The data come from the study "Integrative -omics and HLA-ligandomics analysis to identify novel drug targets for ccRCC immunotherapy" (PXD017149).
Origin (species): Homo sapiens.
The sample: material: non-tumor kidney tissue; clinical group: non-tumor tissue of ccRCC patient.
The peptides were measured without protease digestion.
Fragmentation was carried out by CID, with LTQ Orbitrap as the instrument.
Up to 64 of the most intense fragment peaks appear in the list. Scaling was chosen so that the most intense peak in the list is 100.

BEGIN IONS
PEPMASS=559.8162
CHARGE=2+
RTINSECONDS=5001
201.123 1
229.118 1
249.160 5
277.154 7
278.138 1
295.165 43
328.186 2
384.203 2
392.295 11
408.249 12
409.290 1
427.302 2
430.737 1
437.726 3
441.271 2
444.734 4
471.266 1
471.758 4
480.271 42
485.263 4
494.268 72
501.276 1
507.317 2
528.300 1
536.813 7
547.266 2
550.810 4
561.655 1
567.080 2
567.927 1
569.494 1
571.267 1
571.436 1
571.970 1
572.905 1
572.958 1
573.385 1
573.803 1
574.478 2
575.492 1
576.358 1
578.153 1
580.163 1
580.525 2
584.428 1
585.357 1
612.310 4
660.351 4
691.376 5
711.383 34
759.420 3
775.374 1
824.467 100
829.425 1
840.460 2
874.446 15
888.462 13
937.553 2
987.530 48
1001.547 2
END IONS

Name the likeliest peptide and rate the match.
FVHDLVLYL (99%)

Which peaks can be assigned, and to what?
{"int DL-CO": 201.123, "int DL": 229.118, "y2-H2O": 277.154, "y2": 295.165, "int DLV": 328.186, "b3": 384.203, "y3": 408.249, "int DLVL": 441.271, "b8-H2O^2": 485.263, "b8^2": 494.268, "y4": 507.317, "precursor-H2O^2": 550.810, "b5": 612.310, "b6": 711.383, "b7": 824.467, "b8": 987.530}

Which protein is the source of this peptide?
Clathrin heavy chain 2 (CLTCL1, P53675), residues 783 to 791 (not unique: other genes encoding it, 1).

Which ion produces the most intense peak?
The peak at m/z 824.467 is b7: the first 7 residues (FVHDLVL), charge 1+.

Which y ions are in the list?
y2, y3 and y4.

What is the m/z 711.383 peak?
Ion b6 is the peak at m/z 711.383: the first 6 residues (FVHDLV), charge 1+.